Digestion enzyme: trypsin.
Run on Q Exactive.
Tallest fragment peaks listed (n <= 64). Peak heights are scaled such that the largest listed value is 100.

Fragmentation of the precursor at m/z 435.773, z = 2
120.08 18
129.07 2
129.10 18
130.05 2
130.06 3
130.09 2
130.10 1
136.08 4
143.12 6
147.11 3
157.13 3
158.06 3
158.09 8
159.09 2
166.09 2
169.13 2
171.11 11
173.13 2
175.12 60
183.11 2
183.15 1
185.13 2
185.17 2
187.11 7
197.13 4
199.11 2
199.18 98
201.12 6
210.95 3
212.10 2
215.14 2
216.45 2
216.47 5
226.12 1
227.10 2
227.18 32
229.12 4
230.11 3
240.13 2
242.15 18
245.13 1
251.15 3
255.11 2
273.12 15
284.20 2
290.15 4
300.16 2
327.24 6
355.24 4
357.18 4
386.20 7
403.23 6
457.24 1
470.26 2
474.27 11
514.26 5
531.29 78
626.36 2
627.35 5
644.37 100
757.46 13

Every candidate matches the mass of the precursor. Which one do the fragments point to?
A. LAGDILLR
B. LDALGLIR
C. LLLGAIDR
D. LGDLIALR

Option C, LLLGAIDR. b and y ions that find a matching peak: 6 for A, 5 for B, 8 for C and 3 for D.

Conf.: 99%
Identified fragments: {"internal GA": 129.07, "internal LG-CO": 143.12, "internal AI-CO": 157.13, "y1-NH3+": 158.09, "internal LG": 171.11, "y1+": 175.12, "internal AI": 185.13, "a2+": 199.18, "internal ID-CO": 201.12, "b2+": 227.18, "internal ID": 229.12, "internal LGA": 242.15, "y2-NH3+": 273.12, "internal LLG": 284.20, "y2+": 290.15, "internal AID": 300.16, "internal LLGA": 355.24, "internal GAID": 357.18, "y3-NH3+": 386.20, "y3+": 403.23, "y4-NH3+": 457.24, "y4+": 474.27, "y5-NH3+": 514.26, "y5+": 531.29, "y6-H2O+": 626.36, "y6-NH3+": 627.35, "y6+": 644.37, "y7+": 757.46}